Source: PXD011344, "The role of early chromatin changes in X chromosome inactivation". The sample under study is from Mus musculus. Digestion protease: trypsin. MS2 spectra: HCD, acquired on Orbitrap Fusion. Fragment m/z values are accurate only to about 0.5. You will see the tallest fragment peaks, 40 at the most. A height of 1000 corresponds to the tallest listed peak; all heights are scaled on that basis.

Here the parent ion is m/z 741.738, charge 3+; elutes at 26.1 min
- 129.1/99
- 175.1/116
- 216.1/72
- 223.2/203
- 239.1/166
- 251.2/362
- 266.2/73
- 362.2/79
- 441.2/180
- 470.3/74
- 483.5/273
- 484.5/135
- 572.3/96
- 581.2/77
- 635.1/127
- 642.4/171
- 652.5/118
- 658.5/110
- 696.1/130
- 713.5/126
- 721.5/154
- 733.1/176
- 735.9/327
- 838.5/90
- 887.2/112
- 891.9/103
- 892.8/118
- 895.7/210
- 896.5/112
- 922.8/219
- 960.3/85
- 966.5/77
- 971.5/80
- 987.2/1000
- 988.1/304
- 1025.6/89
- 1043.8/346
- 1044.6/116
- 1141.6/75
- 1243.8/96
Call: HLEAALVKRPNPDILDHER [99%]
PTMs: none | Share of listed intensity explained: 52% | Cleavages seen: 7 of 18 | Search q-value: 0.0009 | Order not fixed by the main ion series: A5-D13, I14-D16, H17-E18
Identified fragments: 175.1 (y1+) | 223.2 (a2+) | 251.2 (b2+) | 362.2 (b3-H2O+) | 441.2 (y3+) | 658.5 (y17+++) | 696.1 (y18+++) | 721.5 (b13++) | 735.9 (precursor-H2O+++) | 887.2 (y15++) | 891.9 (b16++) | 922.8 (y16++) | 987.2 (y17++) | 1043.8 (y18++)